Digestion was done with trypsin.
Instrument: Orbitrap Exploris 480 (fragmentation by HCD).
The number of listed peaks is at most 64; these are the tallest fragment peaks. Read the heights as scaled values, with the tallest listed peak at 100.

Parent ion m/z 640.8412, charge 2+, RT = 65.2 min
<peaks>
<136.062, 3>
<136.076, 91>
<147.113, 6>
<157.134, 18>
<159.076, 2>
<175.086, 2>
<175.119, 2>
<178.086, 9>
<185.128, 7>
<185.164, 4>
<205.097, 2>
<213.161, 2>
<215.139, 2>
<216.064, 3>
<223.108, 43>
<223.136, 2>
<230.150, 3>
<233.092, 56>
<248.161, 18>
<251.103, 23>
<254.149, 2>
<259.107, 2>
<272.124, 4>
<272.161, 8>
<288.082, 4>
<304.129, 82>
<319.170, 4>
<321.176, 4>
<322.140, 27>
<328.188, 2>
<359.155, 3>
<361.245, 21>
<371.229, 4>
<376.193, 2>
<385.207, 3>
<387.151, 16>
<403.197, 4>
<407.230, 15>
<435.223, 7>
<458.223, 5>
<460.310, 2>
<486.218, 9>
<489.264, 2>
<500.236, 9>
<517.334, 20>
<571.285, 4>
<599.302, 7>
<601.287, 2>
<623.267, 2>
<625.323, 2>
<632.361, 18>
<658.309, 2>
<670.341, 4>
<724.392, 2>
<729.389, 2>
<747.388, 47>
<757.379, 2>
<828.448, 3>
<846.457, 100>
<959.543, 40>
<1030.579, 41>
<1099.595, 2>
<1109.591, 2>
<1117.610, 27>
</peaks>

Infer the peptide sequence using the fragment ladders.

Precursor (2+) at m/z 640.8412: neutral mass 1279.668 Da.

With water plus a proton (19.018) as the starting point, the y ladder from the C-terminus reads:
y1 147.113: +128.095 = K
y2 248.161: +101.048 = T
y3 361.245: +113.084 = L/I
y4 460.310: +99.065 = V
y5 517.334: +57.024 = G
y6 632.361: +115.027 = D
y7 747.388: +115.027 = D
y8 846.457: +99.069 = V
y9 959.543: +113.086 = L/I
y10 1030.579: +71.036 = A
y11 1117.610: +87.031 = S
MH+ minus the last y ion: 163.07 = Y

Reading from the N-terminal end, the b series starts at a proton (1.007):
b2 251.103: +250.096 = tentatively S + Y, order unknown
b3 322.140: +71.037 = A
b4 435.223: +113.083 = L/I

We match the spectrum to YSAIVDDGVITK, calculated mass 1279.666 Da. Telling L from I takes more than these masses.

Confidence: very strong
Peak labels: immonium Y = 136.076; y1 = 147.113; internal-AI-CO = 157.134; internal-SA = 159.076; internal-AI = 185.128; internal-IV-CO = 185.164; internal-IV = 213.161; internal-IT = 215.139; a2 = 223.108; y2-H2O = 230.150; b2-H2O = 233.092; y2 = 248.161; b2 = 251.103; internal-SAI-H2O = 254.149; internal-DGV = 272.124; internal-SAI = 272.161; internal-DDG = 288.082; b3-H2O = 304.129; b3 = 322.140; internal-IVD = 328.188; y3 = 361.245; internal-SAIV = 371.229; internal-DGVI = 385.207; internal-VDDG = 387.151; a4 = 407.230; b4 = 435.223; y4 = 460.310; y5 = 517.334; y6 = 632.361; y7 = 747.388; y8-H2O = 828.448; y8 = 846.457; y9 = 959.543; y10 = 1030.579; y11-H2O = 1099.595; y11 = 1117.610